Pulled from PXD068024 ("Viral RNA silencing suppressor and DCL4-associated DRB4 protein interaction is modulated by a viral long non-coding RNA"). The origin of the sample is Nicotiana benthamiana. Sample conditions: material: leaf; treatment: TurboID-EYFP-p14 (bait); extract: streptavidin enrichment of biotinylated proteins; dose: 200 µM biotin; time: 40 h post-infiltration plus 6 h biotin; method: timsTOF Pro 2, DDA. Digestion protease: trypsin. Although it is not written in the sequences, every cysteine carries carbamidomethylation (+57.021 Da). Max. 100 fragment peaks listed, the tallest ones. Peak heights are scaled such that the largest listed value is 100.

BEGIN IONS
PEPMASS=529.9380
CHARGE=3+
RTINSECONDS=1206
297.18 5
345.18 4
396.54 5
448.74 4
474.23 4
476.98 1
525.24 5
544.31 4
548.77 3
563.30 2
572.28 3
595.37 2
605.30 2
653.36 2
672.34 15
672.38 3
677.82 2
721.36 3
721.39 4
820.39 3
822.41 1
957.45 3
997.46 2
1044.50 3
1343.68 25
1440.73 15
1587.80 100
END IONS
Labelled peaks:
  563.30 y5
  820.39 y7
  957.45 y8
  1044.50 y9
  572.28 y10++
  1343.68 y12
  672.34 y12++
  1440.73 y13
  544.31 b5
  448.74 b8++
  677.82 b12++
  721.36 b13++
  345.18 y3-H2O
  1587.80 precursor
Sequences that fit:
1) FPSLVSHQESLESK (firm)
Chemical formula: C70H110N18O24
Monoisotopic mass: 1586.7940 Da
Mass error: -1.2 ppm
Bonds covered: 10 of 13
Neutral mass: 1586.792 Da